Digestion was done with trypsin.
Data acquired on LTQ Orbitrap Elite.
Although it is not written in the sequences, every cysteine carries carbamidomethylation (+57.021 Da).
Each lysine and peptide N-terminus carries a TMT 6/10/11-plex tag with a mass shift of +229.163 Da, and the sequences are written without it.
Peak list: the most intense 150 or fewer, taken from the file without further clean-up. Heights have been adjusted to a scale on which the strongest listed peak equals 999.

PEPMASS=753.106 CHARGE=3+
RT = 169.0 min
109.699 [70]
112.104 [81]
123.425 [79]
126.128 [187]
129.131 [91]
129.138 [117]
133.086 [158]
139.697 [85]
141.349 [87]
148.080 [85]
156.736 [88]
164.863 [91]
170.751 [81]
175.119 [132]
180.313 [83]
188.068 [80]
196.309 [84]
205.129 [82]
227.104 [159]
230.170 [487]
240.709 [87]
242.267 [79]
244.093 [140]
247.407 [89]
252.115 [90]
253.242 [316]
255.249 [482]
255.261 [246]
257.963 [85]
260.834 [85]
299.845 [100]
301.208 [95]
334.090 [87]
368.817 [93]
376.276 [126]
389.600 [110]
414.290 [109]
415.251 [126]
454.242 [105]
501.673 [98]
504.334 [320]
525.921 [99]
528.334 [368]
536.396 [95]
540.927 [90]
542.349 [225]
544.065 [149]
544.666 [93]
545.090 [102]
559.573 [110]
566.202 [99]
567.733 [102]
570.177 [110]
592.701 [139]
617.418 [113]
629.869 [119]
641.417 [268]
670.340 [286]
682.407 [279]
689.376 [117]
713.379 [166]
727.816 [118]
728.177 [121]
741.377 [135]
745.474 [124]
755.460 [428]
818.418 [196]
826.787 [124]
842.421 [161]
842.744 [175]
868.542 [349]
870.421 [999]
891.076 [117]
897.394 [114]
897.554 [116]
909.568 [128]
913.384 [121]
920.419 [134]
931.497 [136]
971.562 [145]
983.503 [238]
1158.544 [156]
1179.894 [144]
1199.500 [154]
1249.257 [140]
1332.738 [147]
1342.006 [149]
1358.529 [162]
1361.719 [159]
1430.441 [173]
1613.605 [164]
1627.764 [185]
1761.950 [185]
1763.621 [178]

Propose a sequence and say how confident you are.
  ANIINLMLSSPEQIQK, probability 99%

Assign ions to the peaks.
tag reporter = 126.128, tag reporter = 129.131, tag reporter = 129.138, cleaved tag = 230.170, b_1 = 301.208, y_1 = 376.276, b_2 = 415.251, y_2 = 504.334, b_3 = 528.334, y_3 = 617.418, y_9^2 = 629.869, b_4 = 641.417, y_4 = 745.474, b_5 = 755.460, b_6 = 868.542, y_6 = 971.562
Probably mixed in: YYGGAEIVDQIELLCQR, charge 3, m/z 752.72; its peaks: y_1 = 175.119, b_4 = 670.340, y_5 = 689.376, b_5 = 741.377, y_6 = 818.418, b_6 = 870.421, y_7 = 931.497, b_7 = 983.503